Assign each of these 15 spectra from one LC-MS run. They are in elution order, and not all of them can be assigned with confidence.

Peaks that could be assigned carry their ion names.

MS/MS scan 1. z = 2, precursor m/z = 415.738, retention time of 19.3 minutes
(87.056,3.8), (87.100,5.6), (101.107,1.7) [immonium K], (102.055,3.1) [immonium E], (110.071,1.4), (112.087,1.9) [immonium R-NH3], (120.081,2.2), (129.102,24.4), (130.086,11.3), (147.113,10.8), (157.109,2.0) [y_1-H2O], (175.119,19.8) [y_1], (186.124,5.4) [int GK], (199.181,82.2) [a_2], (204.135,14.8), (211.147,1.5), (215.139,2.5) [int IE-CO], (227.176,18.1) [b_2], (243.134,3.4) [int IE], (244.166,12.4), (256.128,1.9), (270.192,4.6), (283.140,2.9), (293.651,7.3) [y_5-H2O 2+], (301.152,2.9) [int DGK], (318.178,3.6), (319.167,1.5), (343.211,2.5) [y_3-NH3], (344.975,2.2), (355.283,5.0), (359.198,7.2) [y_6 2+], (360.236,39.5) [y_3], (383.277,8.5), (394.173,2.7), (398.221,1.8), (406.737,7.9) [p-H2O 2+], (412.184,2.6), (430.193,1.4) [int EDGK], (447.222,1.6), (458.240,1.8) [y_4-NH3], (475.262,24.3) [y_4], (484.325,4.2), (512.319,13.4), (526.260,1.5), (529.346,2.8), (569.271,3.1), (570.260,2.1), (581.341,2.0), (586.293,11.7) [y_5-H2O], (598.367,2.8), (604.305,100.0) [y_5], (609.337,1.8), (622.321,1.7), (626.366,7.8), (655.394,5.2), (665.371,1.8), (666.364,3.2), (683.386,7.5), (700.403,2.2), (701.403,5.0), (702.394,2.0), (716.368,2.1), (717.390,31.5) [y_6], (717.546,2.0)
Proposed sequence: LIEDGKR, probability 85%
Mods: none

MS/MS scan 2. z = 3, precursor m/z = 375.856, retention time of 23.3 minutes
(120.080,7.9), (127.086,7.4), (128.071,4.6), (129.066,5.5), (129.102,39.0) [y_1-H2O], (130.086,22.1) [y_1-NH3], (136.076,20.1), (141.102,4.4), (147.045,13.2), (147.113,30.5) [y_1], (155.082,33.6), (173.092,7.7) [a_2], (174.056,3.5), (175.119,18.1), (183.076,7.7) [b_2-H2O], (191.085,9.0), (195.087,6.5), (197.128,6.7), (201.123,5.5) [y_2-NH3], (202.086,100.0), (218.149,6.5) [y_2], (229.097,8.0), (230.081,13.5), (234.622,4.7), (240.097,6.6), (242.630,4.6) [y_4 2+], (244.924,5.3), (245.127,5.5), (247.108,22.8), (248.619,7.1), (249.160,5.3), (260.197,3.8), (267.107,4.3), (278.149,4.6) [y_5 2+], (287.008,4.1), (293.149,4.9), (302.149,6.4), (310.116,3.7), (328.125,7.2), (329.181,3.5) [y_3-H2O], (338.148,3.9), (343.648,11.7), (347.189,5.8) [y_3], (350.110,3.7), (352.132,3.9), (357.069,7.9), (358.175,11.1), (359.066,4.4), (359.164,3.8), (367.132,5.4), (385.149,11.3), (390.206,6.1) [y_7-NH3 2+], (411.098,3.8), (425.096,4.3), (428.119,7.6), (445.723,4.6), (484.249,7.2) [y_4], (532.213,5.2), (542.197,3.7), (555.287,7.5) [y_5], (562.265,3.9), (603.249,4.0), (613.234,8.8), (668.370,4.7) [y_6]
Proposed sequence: EAEQLAHEAK, probability 99%
Mods: none

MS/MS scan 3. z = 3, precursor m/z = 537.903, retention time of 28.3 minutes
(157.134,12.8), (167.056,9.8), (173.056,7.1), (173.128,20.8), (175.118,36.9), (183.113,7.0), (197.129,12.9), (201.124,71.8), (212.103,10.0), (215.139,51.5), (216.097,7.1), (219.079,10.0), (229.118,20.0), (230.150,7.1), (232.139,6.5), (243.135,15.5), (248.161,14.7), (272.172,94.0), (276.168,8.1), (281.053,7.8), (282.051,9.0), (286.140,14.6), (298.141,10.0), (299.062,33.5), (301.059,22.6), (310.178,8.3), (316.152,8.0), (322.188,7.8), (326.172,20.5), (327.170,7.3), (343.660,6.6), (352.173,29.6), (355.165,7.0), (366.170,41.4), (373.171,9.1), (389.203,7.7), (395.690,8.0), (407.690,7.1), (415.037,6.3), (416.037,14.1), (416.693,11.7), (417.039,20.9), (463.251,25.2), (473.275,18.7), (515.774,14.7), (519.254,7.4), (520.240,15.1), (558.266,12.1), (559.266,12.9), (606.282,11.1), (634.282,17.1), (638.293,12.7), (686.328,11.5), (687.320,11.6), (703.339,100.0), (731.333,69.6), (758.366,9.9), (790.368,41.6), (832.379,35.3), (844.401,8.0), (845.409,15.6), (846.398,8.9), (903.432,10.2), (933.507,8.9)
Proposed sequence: none found

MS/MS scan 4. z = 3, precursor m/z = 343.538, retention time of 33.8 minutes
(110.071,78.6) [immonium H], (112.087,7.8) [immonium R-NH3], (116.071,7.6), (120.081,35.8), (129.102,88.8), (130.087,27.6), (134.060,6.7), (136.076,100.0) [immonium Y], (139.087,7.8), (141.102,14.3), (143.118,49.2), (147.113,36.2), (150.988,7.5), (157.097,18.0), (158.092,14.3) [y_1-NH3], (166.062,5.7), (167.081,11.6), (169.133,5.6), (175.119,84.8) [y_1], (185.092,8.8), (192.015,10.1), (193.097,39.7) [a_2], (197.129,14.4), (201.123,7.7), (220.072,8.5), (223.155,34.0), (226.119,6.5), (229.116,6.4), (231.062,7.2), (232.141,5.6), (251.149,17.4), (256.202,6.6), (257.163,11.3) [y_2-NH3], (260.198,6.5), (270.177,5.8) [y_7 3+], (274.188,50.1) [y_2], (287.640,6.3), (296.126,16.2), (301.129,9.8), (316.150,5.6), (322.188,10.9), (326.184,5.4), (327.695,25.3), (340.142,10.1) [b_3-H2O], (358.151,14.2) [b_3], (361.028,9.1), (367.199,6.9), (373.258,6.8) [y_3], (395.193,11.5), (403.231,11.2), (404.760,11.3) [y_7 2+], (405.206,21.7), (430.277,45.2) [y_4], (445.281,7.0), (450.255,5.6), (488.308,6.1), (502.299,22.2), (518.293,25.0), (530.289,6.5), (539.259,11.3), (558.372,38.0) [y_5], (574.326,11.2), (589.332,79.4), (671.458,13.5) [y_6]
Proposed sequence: GYHIKGVVR, probability 99%
Mods: none

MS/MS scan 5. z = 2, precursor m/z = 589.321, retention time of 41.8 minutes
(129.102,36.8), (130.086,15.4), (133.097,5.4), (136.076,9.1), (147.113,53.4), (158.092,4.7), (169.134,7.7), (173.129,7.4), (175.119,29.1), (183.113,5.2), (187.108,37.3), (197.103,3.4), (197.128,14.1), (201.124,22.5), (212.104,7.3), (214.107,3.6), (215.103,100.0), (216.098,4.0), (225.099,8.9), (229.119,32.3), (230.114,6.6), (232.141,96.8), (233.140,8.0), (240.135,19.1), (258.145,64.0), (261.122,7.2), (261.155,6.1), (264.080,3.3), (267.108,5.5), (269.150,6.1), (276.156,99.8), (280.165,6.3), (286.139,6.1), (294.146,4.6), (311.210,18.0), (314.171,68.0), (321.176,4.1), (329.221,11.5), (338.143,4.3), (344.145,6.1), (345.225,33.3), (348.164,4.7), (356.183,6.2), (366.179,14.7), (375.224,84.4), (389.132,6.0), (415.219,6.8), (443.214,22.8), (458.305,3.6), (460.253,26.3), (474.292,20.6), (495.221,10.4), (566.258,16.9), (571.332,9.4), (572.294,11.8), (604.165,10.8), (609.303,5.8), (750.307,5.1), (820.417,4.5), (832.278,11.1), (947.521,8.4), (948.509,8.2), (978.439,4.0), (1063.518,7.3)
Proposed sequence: unknown

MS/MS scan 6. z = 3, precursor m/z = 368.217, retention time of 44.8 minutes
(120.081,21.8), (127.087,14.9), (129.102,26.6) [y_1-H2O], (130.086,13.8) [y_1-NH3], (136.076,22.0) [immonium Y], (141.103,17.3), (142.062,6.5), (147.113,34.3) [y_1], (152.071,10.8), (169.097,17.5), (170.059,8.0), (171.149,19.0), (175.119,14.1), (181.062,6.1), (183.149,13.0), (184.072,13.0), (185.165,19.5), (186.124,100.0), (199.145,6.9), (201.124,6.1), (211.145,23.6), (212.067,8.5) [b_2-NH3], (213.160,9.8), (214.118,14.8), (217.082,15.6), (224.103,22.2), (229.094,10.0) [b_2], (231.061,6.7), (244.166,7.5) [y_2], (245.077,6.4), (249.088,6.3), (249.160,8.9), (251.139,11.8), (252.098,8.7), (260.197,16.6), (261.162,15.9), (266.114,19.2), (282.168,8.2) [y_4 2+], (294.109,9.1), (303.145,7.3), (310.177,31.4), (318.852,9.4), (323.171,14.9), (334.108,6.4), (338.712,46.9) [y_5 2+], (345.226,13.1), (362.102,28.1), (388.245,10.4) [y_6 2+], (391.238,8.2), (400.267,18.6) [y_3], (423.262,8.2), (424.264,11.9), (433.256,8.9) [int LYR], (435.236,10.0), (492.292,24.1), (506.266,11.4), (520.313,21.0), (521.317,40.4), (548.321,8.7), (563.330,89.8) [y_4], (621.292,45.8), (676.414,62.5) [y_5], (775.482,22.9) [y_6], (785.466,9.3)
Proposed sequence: NNVVLYRPK, probability 99%
Mods: none

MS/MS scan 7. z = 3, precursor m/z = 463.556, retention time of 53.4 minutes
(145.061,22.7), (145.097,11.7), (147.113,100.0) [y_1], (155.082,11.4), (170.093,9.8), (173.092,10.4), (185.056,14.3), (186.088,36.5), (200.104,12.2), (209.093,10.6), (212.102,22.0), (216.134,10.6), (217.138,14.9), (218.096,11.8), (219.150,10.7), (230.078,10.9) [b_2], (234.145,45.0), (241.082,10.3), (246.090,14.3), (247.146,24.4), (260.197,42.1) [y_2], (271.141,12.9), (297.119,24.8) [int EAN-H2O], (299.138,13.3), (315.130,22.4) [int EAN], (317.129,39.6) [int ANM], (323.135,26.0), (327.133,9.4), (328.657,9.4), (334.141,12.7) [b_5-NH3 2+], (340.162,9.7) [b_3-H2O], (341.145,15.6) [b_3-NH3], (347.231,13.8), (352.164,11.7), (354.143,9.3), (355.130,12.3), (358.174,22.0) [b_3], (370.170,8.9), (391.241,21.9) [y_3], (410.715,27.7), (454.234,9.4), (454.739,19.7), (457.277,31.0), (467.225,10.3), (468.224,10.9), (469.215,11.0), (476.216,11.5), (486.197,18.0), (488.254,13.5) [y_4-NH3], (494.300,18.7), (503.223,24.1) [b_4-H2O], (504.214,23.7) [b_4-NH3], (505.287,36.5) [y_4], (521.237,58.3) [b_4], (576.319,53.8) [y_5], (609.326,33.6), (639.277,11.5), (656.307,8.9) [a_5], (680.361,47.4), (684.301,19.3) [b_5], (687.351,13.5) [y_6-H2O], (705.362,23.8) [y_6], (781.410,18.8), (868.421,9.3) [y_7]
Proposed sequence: DNKYYEANMIK, probability 99%
Mods: none
Probably co-isolated: SGTADFLSK (2+), giving 145.061 (b_2), 234.145 (y_2), 347.231 (y_3), 494.300 (y_4), 609.326 (y_5), 680.361 (y_6), 781.410 (y_7)

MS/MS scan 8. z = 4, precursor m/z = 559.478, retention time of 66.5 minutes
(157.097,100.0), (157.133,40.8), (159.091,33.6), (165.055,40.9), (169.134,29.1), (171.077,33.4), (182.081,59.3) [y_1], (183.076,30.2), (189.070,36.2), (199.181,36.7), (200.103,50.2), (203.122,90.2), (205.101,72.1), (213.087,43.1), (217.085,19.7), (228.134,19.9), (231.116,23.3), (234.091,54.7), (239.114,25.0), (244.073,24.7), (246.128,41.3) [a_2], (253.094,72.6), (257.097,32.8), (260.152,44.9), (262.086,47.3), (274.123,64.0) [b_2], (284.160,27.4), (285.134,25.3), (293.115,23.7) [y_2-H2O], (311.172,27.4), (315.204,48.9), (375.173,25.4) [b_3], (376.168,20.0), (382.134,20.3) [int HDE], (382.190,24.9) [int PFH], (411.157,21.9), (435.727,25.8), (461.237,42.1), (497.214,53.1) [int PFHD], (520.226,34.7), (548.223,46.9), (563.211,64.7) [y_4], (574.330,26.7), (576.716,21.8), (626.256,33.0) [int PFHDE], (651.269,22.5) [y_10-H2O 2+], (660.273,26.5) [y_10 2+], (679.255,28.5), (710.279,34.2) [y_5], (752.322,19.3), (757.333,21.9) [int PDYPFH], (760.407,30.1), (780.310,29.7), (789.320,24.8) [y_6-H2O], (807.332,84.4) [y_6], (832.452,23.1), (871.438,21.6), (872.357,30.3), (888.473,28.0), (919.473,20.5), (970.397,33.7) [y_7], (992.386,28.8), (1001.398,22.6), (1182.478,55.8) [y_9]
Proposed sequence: LC[+57.0215]TMGDTHHPDYPFHDEY, probability 99%
Mods: carbamidomethylation on C2

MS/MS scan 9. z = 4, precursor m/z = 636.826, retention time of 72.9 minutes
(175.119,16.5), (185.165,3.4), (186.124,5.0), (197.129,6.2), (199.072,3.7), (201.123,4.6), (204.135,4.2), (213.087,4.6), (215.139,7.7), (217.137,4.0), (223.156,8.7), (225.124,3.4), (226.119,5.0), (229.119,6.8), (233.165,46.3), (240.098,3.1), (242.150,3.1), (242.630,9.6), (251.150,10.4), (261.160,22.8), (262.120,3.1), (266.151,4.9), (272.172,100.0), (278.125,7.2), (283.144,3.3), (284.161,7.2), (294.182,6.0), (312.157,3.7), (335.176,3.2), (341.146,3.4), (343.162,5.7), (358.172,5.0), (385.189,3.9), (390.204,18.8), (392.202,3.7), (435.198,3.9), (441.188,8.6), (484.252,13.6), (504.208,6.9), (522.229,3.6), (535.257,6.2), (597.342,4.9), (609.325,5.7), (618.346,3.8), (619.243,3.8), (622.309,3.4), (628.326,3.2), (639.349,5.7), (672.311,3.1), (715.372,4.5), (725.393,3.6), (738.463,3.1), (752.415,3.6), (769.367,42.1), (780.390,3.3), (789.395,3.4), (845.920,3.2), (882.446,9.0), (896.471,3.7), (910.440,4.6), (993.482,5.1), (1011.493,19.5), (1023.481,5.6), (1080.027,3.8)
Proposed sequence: none found

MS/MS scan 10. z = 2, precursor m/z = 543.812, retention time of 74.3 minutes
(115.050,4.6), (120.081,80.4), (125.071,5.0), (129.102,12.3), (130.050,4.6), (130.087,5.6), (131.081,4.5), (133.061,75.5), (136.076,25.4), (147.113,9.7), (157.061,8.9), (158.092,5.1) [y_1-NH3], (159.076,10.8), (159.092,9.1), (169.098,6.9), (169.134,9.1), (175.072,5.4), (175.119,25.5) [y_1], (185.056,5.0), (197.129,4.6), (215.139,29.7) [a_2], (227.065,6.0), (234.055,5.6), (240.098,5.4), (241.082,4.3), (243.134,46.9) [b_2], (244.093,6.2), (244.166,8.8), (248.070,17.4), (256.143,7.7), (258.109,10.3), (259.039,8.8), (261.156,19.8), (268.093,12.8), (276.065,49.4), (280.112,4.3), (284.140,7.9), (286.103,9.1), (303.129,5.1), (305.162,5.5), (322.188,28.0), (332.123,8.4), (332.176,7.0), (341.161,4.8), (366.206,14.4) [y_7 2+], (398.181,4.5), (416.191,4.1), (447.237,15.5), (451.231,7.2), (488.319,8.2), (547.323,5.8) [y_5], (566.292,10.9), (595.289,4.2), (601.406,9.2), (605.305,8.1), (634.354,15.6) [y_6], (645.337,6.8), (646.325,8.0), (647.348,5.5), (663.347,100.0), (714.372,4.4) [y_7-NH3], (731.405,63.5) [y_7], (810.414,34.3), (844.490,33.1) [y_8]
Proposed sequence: LELPSSTLAR, probability 90%
Mods: none

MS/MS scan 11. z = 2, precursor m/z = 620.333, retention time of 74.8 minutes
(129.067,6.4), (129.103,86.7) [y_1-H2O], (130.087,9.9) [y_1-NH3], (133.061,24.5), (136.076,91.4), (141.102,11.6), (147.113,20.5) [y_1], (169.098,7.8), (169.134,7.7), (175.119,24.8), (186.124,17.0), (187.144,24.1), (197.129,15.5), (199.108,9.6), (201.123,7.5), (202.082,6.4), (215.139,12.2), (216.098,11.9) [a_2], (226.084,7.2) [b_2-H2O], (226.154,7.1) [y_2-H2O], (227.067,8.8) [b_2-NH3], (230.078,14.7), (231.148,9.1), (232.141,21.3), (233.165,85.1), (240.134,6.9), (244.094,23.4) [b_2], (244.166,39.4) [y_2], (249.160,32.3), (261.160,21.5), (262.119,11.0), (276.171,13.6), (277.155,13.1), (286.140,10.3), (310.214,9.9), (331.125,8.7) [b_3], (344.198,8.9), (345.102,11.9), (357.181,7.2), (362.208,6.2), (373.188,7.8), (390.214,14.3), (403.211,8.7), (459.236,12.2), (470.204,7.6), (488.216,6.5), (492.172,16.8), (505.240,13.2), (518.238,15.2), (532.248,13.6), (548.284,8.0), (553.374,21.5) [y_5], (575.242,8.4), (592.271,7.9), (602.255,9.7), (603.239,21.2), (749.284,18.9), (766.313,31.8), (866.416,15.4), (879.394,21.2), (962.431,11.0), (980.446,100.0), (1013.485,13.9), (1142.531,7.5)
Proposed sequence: DQSNEIPVIPK, probability 85%
Mods: none

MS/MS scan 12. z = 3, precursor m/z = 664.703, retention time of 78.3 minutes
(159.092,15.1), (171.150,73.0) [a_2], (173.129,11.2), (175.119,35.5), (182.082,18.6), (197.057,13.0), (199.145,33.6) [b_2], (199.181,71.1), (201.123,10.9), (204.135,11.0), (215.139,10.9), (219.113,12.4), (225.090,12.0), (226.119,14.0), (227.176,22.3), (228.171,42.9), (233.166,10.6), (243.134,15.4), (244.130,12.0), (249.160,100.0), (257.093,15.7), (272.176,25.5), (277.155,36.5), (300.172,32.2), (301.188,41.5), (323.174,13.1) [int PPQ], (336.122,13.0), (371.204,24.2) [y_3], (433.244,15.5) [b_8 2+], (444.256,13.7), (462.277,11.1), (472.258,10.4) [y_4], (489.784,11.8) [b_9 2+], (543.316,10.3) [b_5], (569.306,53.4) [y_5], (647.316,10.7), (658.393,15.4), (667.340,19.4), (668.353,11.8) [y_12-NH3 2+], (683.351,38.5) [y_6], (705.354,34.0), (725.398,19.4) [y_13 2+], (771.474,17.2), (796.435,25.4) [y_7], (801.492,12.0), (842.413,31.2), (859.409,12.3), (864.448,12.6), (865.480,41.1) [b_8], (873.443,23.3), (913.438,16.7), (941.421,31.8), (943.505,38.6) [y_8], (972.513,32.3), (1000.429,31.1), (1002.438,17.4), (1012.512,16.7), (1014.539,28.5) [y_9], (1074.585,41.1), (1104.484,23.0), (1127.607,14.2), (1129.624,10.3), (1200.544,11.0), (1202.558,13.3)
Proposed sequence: VVDKTPPQLAFLNPTHSK, probability 99%
Mods: none

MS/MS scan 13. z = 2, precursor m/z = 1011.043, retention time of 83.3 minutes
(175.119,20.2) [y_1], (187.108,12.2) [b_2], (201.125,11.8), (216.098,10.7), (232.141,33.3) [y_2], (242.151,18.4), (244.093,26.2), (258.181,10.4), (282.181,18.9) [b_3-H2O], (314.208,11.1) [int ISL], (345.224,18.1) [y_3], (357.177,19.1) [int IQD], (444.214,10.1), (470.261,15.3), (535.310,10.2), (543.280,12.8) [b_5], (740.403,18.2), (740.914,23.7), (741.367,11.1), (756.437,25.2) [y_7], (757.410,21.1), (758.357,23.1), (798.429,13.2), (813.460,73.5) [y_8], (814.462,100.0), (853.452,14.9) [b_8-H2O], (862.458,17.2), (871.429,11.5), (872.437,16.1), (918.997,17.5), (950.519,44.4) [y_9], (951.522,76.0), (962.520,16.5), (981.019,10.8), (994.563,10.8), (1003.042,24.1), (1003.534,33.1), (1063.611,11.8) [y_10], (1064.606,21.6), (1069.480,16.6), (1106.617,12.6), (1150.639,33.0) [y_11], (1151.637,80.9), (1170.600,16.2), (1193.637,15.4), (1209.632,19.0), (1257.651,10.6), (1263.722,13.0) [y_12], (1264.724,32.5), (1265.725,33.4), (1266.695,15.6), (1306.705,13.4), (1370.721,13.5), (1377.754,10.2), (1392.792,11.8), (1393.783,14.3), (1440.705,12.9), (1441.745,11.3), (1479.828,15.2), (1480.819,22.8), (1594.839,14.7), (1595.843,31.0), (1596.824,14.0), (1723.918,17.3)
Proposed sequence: VSIQDSQISLHGPNSIIGR, probability 99%
Mods: none

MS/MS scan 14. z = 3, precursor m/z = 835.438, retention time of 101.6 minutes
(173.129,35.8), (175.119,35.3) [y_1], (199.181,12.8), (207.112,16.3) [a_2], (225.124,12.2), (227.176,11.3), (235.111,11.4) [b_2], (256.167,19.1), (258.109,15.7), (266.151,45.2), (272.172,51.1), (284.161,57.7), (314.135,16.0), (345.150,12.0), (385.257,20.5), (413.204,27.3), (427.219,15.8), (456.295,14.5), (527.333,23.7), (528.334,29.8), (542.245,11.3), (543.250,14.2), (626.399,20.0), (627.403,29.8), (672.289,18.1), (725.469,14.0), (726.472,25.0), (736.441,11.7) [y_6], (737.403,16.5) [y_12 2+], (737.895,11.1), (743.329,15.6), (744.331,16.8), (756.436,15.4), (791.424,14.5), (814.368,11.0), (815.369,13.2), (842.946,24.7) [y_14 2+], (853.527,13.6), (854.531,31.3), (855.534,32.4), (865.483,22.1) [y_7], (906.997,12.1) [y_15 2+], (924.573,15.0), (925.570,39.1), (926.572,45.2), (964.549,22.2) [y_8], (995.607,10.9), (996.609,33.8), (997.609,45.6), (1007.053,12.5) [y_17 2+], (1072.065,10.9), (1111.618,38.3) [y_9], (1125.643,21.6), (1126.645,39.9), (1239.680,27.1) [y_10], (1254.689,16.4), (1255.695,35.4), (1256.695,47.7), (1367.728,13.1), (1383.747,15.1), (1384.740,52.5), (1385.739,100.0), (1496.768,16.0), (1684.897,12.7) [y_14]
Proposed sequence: FSQESLKPNPHQFVEALLYTR, probability 99%
Mods: none

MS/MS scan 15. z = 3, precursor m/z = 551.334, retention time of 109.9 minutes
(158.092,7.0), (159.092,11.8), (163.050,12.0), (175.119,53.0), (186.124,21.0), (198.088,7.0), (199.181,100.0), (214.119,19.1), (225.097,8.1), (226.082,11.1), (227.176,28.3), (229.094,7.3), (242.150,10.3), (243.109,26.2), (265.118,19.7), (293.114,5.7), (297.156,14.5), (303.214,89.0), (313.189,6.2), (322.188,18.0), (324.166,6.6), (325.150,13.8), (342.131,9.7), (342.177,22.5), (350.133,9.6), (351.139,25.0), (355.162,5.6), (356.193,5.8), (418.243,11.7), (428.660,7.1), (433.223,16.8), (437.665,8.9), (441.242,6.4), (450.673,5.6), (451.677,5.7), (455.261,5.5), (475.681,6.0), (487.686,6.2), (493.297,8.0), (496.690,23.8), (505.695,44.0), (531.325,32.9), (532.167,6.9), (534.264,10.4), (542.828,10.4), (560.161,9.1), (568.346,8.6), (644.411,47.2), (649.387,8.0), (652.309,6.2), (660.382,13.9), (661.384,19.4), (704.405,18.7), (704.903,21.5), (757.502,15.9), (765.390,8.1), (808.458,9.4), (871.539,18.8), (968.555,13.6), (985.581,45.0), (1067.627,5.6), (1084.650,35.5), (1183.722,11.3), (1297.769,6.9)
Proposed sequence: unknown

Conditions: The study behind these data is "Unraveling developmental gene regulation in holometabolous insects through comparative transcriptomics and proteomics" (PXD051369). Sample source (organism): Bombyx mori. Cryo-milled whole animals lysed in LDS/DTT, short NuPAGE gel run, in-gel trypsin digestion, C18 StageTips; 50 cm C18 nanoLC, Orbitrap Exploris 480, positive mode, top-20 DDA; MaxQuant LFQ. Experimental condition: material: whole animal; time: egg, freshly laid (white); stage: egg. Proteins were digested with trypsin. Instrument used: Orbitrap Exploris 480. Fragmentation used: HCD.